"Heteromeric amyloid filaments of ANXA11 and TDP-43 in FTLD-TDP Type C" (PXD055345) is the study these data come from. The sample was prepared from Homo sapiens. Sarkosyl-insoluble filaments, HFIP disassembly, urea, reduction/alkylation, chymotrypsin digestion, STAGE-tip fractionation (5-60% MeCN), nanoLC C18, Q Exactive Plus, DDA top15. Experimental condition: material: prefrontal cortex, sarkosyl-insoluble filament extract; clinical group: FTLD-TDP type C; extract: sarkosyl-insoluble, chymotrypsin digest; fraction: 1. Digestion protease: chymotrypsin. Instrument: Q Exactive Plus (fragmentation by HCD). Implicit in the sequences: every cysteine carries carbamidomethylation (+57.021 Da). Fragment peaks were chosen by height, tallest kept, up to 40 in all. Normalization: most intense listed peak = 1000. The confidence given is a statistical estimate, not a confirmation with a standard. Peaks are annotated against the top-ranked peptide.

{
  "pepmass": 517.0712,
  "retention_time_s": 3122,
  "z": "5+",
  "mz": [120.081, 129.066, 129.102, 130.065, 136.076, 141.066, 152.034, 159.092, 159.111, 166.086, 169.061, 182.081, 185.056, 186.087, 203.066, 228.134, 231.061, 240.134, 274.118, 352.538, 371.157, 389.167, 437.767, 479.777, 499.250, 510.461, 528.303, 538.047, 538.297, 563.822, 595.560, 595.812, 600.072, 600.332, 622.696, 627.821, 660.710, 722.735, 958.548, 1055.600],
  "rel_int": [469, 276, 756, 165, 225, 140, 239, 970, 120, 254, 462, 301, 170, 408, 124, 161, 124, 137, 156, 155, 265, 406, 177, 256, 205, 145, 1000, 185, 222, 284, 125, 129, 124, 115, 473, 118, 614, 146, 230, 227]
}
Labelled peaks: internal-GA = 129.066 | imm(Y) = 136.076 | imm(W) = 159.092 | b2-NH3 = 169.061 | y1 = 182.081 | b2 = 186.087 | internal-DD-CO = 203.066 | internal-DD = 231.061 | y10+++ = 352.538 | y9++ = 479.777 | y10++ = 528.303 | y11++ = 563.822 | y18+++ = 622.696 | y19+++ = 660.710 | y20+++ = 722.735 | y9 = 958.548 | y10 = 1055.600
Rank 1: GQDDWNGTRPSLKAPPARPVKGAY
Match probability: 90%
Modifications: none; Chemical formula: C114H177N35O34; Theoretical neutral mass: 2580.3197 Da; Matched intensity: 56%; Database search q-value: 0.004; Neutral mass: 2580.320 Da